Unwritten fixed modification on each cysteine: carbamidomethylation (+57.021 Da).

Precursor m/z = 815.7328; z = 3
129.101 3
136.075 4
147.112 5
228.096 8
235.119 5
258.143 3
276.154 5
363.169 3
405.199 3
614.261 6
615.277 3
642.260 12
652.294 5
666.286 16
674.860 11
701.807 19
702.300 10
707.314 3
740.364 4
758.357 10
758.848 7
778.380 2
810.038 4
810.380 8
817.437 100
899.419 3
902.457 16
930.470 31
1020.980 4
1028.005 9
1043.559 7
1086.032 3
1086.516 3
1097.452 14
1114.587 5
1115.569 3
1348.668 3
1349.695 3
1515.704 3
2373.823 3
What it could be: {"[Acetyl]-ANYGGHPQTEPHAIPDSILEEK": "90%"}
Modified residues: acetylation on the N-terminus
Formula: C107H161N29O37
Theoretical neutral mass: 2444.1608 Da
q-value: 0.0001
Taxon: Caenorhabditis elegans
Precursor neutral mass: 2444.177 Da
Order taken from the database: A1-N2, G4-H6, P7-E10, P11-H12, P15-L19
Interpreted peaks:
129.101  y1-H2O
136.075  Imm-Y
147.112  y1
228.096  b2
235.119  HP internal
258.143  y2-H2O
276.154  y2
363.169  a3
405.199  y3
614.261  a6
642.260  b6
666.286  b12²⁺
674.860  y12²⁺
701.807  b13²⁺
758.357  b14²⁺
810.038  precursor-NH3³⁺
810.380  precursor-NH3³⁺ 13C
902.457  y16²⁺
930.470  y8
1020.980  b19²⁺
1028.005  y19²⁺
1043.559  y9
1097.452  b10
1114.587  y10
1515.704  b14

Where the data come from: The sample was sourced from Caenorhabditis elegans. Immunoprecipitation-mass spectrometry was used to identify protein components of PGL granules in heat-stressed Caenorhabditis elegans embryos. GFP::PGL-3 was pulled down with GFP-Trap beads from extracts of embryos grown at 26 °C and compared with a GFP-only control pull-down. Recorded for this sample: material: embryos; treatment: heat stress (26 °C); extract: GFP-Trap immunoprecipitation. enzyme=trypsin. Acquisition details: instrument Orbitrap Exploris 480, fragmentation HCD.